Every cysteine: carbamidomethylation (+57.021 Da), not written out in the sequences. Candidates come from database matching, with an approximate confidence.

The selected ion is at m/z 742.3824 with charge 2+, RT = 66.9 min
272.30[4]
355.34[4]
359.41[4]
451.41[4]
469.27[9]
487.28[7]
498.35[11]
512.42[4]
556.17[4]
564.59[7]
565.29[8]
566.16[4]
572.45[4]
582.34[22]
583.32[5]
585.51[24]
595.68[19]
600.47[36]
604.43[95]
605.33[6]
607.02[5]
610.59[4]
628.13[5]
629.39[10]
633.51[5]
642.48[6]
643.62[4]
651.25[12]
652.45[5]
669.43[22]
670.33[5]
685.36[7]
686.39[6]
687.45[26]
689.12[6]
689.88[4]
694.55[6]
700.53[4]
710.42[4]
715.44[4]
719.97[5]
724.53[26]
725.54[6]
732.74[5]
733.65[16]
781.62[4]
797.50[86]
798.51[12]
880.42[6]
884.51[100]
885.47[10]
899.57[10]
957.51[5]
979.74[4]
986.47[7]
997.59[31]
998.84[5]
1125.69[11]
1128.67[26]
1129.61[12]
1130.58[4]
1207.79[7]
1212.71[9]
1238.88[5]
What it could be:
- SLASQLSPDPELAR 90%
Mods: none
Calculated mass: 1482.7678 Da
Mass error: -11.8 ppm
Intensity explained: 54%
Cleavages seen: 8 of 13
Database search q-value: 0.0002
Protein: DUF3014 domain-containing protein (MXAN_3771, Q1D5X0)
Species: Myxococcus xanthus
Precursor neutral mass: 1482.750 Da
Residues the ladder does not order: S1-L2, P10-R14
Assignments: y8 = 884.51; y7 = 797.50; b6 = 600.47; y9 = 997.59; b7 = 687.45; y5 = 585.51; b7-H2O = 669.43; b6-H2O = 582.34; parent-H2O 2+ = 733.65; y7 iso1 = 798.51; y10 = 1125.69; y8 iso1 = 885.47; b9 = 899.57; b5-H2O = 469.27; y11 = 1212.71; b5 = 487.28; y12 2+ = 642.48; y11 2+ = 607.02; a6 = 572.45; b3 = 272.30; y6 = 700.53

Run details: Organism: Myxococcus xanthus DK 1622. Sample conditions: strain: DK1622; material: colony cells from interaction zone; medium: CTT agar (1.5%); pairing: wild type with wild type (non-boundary); genotype: wild type. Digestion enzyme: trypsin. For these measurements the instrument was LTQ Orbitrap Velos and fragmentation was done by CID. Fragments were measured at unit resolution, so match them within 0.5 m/z.